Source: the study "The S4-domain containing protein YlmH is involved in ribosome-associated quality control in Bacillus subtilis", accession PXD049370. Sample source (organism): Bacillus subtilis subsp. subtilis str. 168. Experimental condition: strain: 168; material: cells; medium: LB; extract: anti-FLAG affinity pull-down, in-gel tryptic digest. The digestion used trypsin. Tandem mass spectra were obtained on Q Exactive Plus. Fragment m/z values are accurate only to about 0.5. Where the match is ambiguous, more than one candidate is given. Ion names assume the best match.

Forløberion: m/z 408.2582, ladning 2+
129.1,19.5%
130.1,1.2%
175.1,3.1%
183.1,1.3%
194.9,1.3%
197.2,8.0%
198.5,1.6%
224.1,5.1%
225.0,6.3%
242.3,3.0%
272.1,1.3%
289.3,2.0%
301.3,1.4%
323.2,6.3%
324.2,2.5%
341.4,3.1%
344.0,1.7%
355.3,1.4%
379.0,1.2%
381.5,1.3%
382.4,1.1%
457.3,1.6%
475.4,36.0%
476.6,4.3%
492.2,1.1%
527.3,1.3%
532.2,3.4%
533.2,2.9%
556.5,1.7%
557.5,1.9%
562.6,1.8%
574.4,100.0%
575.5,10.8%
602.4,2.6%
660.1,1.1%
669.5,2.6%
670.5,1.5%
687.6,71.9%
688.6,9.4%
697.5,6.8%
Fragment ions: y1 = 175.1 | y4 = 475.4 | y5 = 574.4 | y6 = 687.6 | b2 = 242.3 | b3 = 341.4 | y6-H2O = 669.5 | b3-H2O = 323.2 | y5 iso1 = 575.5 | y6 iso1 = 688.6
Likeliest peptide: KLVSVNR
Certainty: 0.99
Modifications: none | Error: -0.8 ppm | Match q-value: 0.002 | Observed mass: 814.502 Da | Residues the ladder does not order: S4-N6